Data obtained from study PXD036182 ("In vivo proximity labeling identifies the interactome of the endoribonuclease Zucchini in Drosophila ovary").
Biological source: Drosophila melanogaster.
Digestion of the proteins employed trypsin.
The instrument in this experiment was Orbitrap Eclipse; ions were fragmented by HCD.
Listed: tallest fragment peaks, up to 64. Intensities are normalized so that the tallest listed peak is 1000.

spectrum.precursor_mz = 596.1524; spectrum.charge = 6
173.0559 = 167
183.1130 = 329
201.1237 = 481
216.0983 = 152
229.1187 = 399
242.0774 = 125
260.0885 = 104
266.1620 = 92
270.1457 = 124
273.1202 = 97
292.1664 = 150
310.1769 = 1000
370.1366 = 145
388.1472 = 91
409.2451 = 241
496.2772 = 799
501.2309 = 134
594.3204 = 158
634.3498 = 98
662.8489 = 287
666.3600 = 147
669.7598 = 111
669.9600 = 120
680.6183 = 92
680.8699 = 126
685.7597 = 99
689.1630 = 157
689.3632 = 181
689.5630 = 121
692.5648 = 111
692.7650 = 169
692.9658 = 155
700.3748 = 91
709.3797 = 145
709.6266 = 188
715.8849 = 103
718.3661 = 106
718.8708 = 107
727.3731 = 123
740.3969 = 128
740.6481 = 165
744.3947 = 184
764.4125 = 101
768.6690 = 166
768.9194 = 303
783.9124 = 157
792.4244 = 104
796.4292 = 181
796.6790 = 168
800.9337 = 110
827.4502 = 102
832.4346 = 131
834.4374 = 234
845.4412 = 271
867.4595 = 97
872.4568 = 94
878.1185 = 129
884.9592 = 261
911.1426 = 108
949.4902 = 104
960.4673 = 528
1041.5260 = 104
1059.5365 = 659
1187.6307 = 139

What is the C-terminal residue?
That is lysine (K).

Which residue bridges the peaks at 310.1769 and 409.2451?
The gap equals 99.0682 and corresponds to valine (V), which has a residue mass of 99.0684.

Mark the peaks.
310.1769 y2 +YK, 409.2451 y3 +V, 496.2772 y4 +S, 744.3947 y6 +FT, 845.4412 y7 +T, 960.4673 y8 +D, 1059.5365 y9 +V, 1187.6307 y10 +K, 594.3204 y10++, 662.8489 y11++ +H, 727.3731 y12++ +E, 783.9124 y13++ +I, 834.4374 y14++ +T, 884.9592 y15++ +T, 832.4346 y21+++, 878.1185 y22+++ +H, 911.1426 y23+++ +V, 229.1187 b2 +LD, 501.2309 b5 +GSQ, 292.1664 y2-H2O, 1041.5260 y9-H2O, 718.3661 y12-H2O++, 201.1237 a2, 173.0559 int DG, 216.0983 int SQ, 242.0774 int DGS-H2O, 260.0885 int DGS, 266.1620 int HK, 273.1202 int GSQ, 388.1472 int DGSQ, 718.8708 y12-H2O++ isotope

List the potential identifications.
LDGSQLVKVHLDKNQQTTIEHKVDTFTSVYK 99%

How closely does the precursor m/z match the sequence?
Error in ppm: +0.7 (calculated m/z 596.1520).

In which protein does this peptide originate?
Small ribosomal subunit protein eS7 (RpS7, Q9VA91), residues 146 to 176.

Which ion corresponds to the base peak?
Ion: y2. m/z: 310.1769. Corresponds to the last 2 residues (YK), charge 1+.

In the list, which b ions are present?
b2 and b5.